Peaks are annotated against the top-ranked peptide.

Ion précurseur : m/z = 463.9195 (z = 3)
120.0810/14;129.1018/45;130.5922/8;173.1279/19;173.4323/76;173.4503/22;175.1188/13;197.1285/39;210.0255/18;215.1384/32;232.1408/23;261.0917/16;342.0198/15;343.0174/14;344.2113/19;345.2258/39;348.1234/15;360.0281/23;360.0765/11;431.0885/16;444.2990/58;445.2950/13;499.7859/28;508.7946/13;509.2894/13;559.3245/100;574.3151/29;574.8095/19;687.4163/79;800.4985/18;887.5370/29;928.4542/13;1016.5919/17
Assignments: 559.3245 y5, 687.4163 y6, 444.2990 y4, 345.2258 y3, 215.1384 a2, 574.3151 y10++, 887.5370 y8, 499.7859 y9-H2O++, 232.1408 y2, 344.2113 y6++, 800.4985 y7, 1016.5919 y9, 261.0917 internal ME, 348.1234 internal MES, 508.7946 y9++, 175.1188 y1, 928.4542 b8-H2O
Putative IDs: {"ELMESIKDVIGR": "99%"}
Mods: none
Molecular formula: C59H104N16O20S
Error: +2.4 ppm
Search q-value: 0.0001
Protein: F-actin-uncapping protein LRRC16A (Carmil1, Q6EDY6)
Position in protein: 11-22

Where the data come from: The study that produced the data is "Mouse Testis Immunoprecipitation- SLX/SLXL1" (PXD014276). Sample species: Mus musculus. Sample conditions: material: testis lysate; treatment: SLX/SLXL1 antibody immunoprecipitation. Digestion: trypsin. Peptides were fragmented with HCD.